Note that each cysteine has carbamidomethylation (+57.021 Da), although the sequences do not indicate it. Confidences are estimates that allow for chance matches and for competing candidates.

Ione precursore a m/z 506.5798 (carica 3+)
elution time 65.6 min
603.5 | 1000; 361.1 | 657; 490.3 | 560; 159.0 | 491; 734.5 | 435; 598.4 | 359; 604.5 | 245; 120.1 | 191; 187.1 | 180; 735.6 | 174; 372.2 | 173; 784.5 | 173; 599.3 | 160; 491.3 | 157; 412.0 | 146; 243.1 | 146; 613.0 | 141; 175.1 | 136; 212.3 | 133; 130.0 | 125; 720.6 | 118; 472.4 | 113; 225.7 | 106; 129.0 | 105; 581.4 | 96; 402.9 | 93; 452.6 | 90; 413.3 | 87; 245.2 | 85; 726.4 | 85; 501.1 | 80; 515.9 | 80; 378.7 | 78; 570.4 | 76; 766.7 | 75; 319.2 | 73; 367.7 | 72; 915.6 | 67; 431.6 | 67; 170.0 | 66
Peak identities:
  175.1 y1
  361.1 y2
  490.3 y3
  603.5 y4
  734.5 y5
  367.7 y5^2
  243.1 b2
  372.2 b3
  187.1 b3^2
  598.4 b5
  784.5 b6
  915.6 b7
  472.4 y3-H2O
  159.0 Imm-W
  491.3 y3 M+1
  599.3 b5 M+1
  604.5 y4 M+1
  735.6 y5 M+1
Matches:
* KNEPEWMLEWR	0.99
Formula: C69H100N18O19S; Precursor error: +2.8 ppm; Share of listed intensity explained: 71%; Cleavages seen: 8 of 10; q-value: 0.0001; Order not shown by the fragments: K1-N2, P4-E5

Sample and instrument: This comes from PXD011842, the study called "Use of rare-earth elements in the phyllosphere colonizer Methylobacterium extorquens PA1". Sample source (organism): Methylorubrum extorquens PA1. The sample: strain: PA1; material: bacterial cells. The peptides come from proteins digested with trypsin. MS2 spectra: HCD, acquired on Orbitrap Fusion. Fragment tolerance: 0.5 m/z.